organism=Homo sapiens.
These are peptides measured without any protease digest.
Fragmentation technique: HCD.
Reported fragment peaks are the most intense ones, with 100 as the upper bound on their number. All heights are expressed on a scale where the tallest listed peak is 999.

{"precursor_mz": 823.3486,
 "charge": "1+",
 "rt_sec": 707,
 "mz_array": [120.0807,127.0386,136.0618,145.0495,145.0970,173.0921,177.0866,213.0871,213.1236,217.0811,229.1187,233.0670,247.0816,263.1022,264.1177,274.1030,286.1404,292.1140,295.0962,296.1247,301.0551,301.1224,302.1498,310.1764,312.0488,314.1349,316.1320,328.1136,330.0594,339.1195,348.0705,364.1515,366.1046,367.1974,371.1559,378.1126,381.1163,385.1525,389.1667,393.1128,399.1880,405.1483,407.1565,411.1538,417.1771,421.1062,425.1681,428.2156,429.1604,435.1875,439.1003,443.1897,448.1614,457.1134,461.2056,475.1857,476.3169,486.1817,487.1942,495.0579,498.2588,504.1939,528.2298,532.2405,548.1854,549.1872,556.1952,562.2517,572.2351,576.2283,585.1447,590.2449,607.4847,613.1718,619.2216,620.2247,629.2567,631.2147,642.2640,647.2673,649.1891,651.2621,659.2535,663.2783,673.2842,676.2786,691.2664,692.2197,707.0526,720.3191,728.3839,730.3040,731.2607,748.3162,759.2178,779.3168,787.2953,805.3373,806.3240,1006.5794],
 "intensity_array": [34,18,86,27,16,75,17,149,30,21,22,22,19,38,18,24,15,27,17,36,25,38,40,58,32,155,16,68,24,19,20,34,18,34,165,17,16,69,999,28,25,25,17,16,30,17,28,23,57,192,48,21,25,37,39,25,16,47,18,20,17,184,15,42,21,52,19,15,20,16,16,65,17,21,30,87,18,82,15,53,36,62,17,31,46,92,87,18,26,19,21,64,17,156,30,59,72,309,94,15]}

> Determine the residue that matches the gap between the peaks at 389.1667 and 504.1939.
For a gap of 115.0272, the match is aspartate (D), with residue mass 115.0269.

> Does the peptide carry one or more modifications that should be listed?
No, there is none to report.

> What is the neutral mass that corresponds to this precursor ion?
822.341 Da, from (m/z − 1.00728) × 1.

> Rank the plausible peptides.
ATFDPDTG
Confidence in the match: 99%

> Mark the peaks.
ion	m/z
imm. F	120.0807
a2	145.0970
b2	173.0921
y2	177.0866
int(DP)	213.0871
int(DT)	217.0811
int(FD)	263.1022
y3-H2O	274.1030
y3	292.1140
int(PDT-H2O)	296.1247
int(PDT)	314.1349
int(DPD)	328.1136
int(TFD)	364.1515
y4-H2O	371.1559
y4	389.1667
b4-H2O	417.1771
int(DPDT)	429.1604
b4	435.1875
int(TFDP)	461.2056
int(FDPD)	475.1857
y5-H2O	486.1817
y5	504.1939
b5	532.2405
b6-H2O	629.2567
b6	647.2673
y6	651.2621
a7	720.3191
b7-H2O	730.3040
b7	748.3162
parent-H2O	805.3373
parent-NH3	806.3240

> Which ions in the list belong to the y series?
y2, y3, y4, y5 and y6.

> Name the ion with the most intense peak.
Ion y4 is the peak at m/z 389.1667: the last 4 residues (PDTG), charge 1+.

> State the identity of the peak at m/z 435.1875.
The peak at m/z 435.1875 is assigned to b4, which represents the first 4 residues (ATFD), charge 1+.